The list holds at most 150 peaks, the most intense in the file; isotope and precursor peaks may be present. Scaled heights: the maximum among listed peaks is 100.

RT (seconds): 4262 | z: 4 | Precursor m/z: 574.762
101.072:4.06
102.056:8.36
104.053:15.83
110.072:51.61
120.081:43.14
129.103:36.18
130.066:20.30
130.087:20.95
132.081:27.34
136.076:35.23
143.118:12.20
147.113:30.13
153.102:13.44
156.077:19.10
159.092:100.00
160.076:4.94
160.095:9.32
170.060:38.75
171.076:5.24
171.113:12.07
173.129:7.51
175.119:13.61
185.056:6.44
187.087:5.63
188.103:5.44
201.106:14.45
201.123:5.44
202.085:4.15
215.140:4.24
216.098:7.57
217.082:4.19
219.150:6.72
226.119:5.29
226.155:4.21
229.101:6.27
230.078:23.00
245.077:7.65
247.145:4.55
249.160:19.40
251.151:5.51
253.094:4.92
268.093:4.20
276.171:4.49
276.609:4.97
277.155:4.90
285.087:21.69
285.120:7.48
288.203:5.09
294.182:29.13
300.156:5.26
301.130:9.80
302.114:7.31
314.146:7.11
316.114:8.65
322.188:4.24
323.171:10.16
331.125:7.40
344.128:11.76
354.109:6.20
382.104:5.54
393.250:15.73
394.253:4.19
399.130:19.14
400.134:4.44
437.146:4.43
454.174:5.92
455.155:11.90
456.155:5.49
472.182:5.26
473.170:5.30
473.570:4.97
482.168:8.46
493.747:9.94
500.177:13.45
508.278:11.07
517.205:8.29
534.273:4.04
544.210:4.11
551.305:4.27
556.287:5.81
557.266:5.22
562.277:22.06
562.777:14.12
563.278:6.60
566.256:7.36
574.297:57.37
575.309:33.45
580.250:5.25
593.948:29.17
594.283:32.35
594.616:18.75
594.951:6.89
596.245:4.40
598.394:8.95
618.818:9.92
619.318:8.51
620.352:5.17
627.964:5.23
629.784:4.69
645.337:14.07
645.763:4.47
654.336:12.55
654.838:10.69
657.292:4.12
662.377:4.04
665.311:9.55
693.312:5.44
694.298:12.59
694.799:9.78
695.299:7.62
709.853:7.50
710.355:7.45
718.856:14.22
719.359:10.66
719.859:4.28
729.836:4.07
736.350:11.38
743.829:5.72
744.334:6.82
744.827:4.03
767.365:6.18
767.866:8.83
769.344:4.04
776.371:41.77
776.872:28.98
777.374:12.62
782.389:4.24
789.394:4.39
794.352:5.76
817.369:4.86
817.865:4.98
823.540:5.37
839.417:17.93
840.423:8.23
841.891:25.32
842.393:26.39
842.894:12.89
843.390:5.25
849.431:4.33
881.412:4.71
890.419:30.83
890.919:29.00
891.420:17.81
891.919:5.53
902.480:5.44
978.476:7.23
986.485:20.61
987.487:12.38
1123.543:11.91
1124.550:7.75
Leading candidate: WN(deam)NTPMDEALHFGHHDVFK
Confidence: 95%
Mods: deamidation on N2
Bond coverage: 16 of 18
Measured neutral mass: 2295.019 Da
Residues whose order the peaks leave open: W1-N2, N3-T4
Interpreted peaks:
102.056	imm E
104.053	imm M
110.072	imm H
120.081	imm F
129.103	y1-H2O
130.087	y1-NH3
147.113	y1
159.092	imm W
160.095	imm W isotope
188.103	int NT-CO
201.106	int PM-CO
216.098	int NT
217.082	int DE-CO
219.150	int VF-CO
229.101	int PM
230.078	int N(deam)N
245.077	int DE
247.145	int VF
251.151	int LH
253.094	int HD
276.171	y2-H2O
277.155	y2-NH3
285.087	b2-NH3
294.182	y2
302.114	b2
316.114	int DEA
322.188	int ALH
323.171	y5++
331.125	int N(deam)NT
344.128	int PMD
393.250	y3
394.253	y3 isotope
399.130	b3-NH3
400.134	b3-NH3 isotope
473.170	int PMDE
493.747	y8++
500.177	b4-NH3
508.278	y4
517.205	b4
544.210	int PMDEA
562.277	y9++
562.777	y9++ isotope
563.278	y9++ 2nd isotope
593.948	y15+++
594.283	y15+++ isotope
594.616	y15+++ 2nd isotope
594.951	y15+++ 3rd isotope
596.245	b5-H2O
618.818	y10++
619.318	y10++ isotope
645.337	y5
654.336	y11++
654.838	y11++ isotope
657.292	int PMDEAL
709.853	y12-H2O++
710.355	y12-H2O++ isotope
718.856	y12++
719.359	y12++ isotope
719.859	y12++ 2nd isotope
767.365	y13-H2O++
767.866	y13-NH3++
776.371	y13++
776.872	y13++ isotope
777.374	y13++ 2nd isotope
782.389	y6
839.417	y7
840.423	y7 isotope
841.891	y14++
842.393	y14++ isotope
842.894	y14++ 2nd isotope
843.390	y14++ 3rd isotope
881.412	y15-H2O++
890.419	y15++
890.919	y15++ isotope
891.420	y15++ 2nd isotope
891.919	y15++ 3rd isotope
986.485	y8
987.487	y8 isotope
1123.543	y9
1124.550	y9 isotope

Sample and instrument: The sample material stems from Homo sapiens. Conditions of this sample: material: kidney tissue; method: LC-MS/MS, Q Exactive HF. The digesting enzyme was trypsin. Fragmentation method: HCD.